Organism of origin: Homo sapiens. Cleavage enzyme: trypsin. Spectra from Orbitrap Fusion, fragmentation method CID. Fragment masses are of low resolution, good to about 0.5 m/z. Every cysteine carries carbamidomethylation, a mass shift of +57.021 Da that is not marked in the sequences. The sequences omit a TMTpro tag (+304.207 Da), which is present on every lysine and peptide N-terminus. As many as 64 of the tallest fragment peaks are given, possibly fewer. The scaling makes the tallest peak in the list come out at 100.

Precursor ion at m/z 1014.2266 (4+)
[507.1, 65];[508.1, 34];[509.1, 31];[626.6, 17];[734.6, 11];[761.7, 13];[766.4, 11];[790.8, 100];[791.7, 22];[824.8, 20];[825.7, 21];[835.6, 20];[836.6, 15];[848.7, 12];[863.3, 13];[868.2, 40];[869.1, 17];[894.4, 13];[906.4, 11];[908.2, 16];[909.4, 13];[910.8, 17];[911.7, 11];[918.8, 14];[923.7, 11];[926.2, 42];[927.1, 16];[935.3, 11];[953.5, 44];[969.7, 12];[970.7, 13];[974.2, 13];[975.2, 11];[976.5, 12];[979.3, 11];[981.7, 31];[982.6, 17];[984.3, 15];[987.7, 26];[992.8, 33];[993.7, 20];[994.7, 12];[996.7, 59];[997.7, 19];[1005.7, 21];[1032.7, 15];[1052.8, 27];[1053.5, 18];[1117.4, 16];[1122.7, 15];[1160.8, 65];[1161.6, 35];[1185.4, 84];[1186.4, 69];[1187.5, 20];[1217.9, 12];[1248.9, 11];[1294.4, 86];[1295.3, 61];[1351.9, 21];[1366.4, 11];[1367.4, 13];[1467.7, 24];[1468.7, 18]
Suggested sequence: MATSQADIETDPGISEPDGATAQTSADGSQAQNLESR
Match probability: 0.90
Close rivals: none close
Modified residues: only the fixed ones; Chemical formula: C157[13C]7H266N46[15N]2O69S; Precursor mass error: +2.4 ppm; Share of listed intensity explained: 22%; Backbone bonds with an ion: 9 of 36; Protein: Melanoma-associated antigen D1 (MAGED1, Q9Y5V3); Taxon: Homo sapiens; Observed mass: 4052.877 Da; Stretches of unproven order: M1-A2, T3-A6, D7-I8, E9-T10, P12-I14, P17-G28, S29-R37
Fragment assignments: 1032.7 [y9] | 1052.8 [y21²⁺] | 1117.4 [y22²⁺] | 1160.8 [y23²⁺] | 1294.4 [y26²⁺] | 1351.9 [y27²⁺] | 507.1 [b2] | 894.4 [b6] | 1122.7 [b8] | 1467.7 [b11] | 1468.7 [b11+i]